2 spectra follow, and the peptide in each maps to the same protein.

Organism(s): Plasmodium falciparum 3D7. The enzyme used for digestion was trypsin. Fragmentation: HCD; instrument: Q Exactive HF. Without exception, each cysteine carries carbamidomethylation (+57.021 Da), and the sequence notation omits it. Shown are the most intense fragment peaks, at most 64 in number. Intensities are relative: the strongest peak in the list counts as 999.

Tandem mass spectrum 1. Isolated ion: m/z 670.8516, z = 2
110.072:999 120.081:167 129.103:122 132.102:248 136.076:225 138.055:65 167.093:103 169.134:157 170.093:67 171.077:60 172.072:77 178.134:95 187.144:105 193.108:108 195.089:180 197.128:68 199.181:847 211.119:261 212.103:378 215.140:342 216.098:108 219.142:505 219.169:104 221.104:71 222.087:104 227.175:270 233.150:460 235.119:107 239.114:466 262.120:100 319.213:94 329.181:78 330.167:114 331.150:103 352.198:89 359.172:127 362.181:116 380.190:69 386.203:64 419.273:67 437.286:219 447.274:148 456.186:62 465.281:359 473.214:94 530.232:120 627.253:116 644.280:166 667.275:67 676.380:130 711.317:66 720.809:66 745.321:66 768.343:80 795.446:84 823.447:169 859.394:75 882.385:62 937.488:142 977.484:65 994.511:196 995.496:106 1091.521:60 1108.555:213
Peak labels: 132.102 [y1+], 233.150 [y2+], 227.175 [b2+], 465.281 [b4+], 676.380 [b6+], 823.447 [b7+], 937.488 [b8+], 994.511 [b9+], 1108.555 [b10+], 215.140 [y2-H2O+], 329.181 [y3-H2O+], 330.167 [y3-NH3+], 386.203 [y4-H2O+], 859.394 [y8-NH3+], 447.274 [b4-H2O+], 977.484 [b9-NH3+], 1091.521 [b10-NH3+], 199.181 [a2+], 437.286 [a4+], 795.446 [a7+], 172.072 [internal-NG], 211.119 [internal-TH-CO], 212.103 [internal-PN], 216.098 [internal-NT], 221.104 [internal-TH-H2O], 235.119 [internal-HP], 239.114 [internal-TH], 262.120 [internal-NF], 352.198 [internal-ITH], 359.172 [internal-PNF], 473.214 [internal-PNFN], 530.232 [internal-PNFNG], 644.280 [internal-PNFNGN], 110.072 [immonium H], 120.081 [immonium F]
Best match: IITHPNFNGNTL
Chance of being right: 99%

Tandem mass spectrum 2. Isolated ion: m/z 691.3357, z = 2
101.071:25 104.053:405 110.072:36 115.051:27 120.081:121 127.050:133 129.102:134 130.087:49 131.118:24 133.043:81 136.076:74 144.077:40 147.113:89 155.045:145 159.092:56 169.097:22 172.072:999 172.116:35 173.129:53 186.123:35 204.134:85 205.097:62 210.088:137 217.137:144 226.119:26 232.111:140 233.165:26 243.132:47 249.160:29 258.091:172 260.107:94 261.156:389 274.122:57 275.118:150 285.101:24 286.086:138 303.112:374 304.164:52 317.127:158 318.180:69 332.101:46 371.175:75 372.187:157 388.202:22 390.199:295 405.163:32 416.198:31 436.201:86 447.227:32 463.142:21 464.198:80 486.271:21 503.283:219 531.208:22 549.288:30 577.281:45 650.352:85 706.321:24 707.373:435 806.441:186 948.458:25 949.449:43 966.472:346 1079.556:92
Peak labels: 147.113 [y1+], 204.134 [y2+], 261.156 [y3+], 390.199 [y4+], 503.283 [y5+], 650.352 [y6+], 707.373 [y7+], 806.441 [y8+], 966.472 [y9+], 1079.556 [y10+], 172.072 [b2+], 303.112 [b3+], 416.198 [b4+], 129.102 [y1-H2O+], 130.087 [y1-NH3+], 186.123 [y2-H2O+], 372.187 [y4-H2O+], 948.458 [y9-H2O+], 949.449 [y9-NH3+], 155.045 [b2-NH3+], 285.101 [b3-H2O+], 286.086 [b3-NH3+], 144.077 [a2+], 275.118 [a3+], 388.202 [a4+], 115.051 [internal-GG], 205.097 [internal-GF], 232.111 [internal-CV-CO], 243.132 [internal-LE], 260.107 [internal-CV], 274.122 [internal-IC], 304.164 [internal-VGF], 317.127 [internal-CVG], 318.180 [internal-GFL], 405.163 [internal-MIC], 447.227 [internal-GFLE], 464.198 [internal-CVGF], 104.053 [immonium M], 120.081 [immonium F], 133.043 [immonium C(cam)]
Best match: GNMICVGFLEGGK
Chance of being right: 99%

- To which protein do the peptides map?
  Trypsin (P00761, Sus scrofa).

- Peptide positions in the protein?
  IITHPNFNGNTL (78-89), GNMICVGFLEGGK (166-178).

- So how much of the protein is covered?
  25 out of 231 residues (11%).